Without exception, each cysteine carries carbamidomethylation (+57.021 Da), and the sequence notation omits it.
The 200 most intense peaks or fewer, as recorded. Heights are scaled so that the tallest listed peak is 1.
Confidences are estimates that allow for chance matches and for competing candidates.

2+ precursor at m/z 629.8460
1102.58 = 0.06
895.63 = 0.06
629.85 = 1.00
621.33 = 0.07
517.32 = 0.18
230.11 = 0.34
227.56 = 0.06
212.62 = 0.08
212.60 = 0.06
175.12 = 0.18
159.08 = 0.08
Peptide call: SAALNGIDSVRR, 0.90
Mods: none | Molecular formula: C51H91N19O18 | Bonds covered: 4 of 11 | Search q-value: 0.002 | Observed mass: 1257.677 Da
Fragment annotation:
- y1, 175.12
- y4, 517.32
- b2, 159.08
- b3, 230.11
- parent-NH3++, 621.33
- parent++, 629.85

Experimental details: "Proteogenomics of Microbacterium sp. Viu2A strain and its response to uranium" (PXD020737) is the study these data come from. The specimen is from Microbacterium sp. Conditions of this sample: strain: Viu2A. Proteins were cut into peptides with trypsin. What were the spectra measured on? Q Exactive HF.